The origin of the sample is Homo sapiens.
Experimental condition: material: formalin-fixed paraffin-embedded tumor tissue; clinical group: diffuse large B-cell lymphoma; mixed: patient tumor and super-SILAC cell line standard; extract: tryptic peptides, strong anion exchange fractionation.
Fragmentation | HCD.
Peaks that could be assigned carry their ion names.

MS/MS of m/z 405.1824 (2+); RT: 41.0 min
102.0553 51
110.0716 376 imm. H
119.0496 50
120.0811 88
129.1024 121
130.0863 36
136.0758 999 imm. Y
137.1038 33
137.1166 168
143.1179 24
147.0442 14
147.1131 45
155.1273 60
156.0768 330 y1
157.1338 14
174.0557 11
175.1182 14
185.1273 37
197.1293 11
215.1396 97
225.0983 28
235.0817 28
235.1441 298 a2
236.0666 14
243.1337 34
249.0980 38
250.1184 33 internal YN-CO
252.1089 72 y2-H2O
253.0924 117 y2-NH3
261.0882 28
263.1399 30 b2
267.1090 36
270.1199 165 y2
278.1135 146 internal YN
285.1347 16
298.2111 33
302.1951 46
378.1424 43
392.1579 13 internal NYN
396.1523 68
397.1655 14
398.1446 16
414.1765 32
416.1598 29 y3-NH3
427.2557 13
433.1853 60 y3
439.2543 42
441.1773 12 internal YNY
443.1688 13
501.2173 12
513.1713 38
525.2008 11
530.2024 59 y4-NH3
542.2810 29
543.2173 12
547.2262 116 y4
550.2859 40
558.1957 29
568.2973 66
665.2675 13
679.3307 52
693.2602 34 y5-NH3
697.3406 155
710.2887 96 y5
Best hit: VYNYNH (98%)
Formula: C37H48N10O11
Error: -0.2 ppm
Intensity explained: 61%
Protein match: Large ribosomal subunit protein eL27 (RPL27, P61353)
Taxon: Homo sapiens
Residues the ladder does not order: none